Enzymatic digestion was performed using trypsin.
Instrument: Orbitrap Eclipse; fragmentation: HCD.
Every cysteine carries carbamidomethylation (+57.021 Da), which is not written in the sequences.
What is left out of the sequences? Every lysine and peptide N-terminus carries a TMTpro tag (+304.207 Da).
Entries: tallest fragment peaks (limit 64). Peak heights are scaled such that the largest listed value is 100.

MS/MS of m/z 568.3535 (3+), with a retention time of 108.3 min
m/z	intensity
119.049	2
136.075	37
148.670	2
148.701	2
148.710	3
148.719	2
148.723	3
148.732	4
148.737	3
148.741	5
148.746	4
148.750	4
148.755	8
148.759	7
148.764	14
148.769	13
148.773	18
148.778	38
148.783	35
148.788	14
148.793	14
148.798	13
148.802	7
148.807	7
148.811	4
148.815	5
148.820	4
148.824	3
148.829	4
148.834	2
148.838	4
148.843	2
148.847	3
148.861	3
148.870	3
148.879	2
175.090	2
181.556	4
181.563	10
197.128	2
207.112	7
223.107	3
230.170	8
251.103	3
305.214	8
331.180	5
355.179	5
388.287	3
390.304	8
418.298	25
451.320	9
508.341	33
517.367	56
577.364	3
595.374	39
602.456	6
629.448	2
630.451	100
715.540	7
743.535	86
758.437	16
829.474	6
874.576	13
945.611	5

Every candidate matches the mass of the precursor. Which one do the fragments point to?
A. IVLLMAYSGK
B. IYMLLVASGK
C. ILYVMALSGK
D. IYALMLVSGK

Result: A, IVLLMAYSGK.

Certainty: very strong
Labelled peaks:
  136.075 Imm-Y
  223.107 YS-CO internal
  251.103 YS internal
  305.214 whole tag
  390.304 a1
  418.298 b1
  451.320 y1
  508.341 y2
  517.367 b2
  577.364 y3-H2O
  595.374 y3
  602.456 a3
  630.451 b3
  715.540 a4
  743.535 b4
  758.437 y4
  829.474 y5
  874.576 b5
  945.611 b6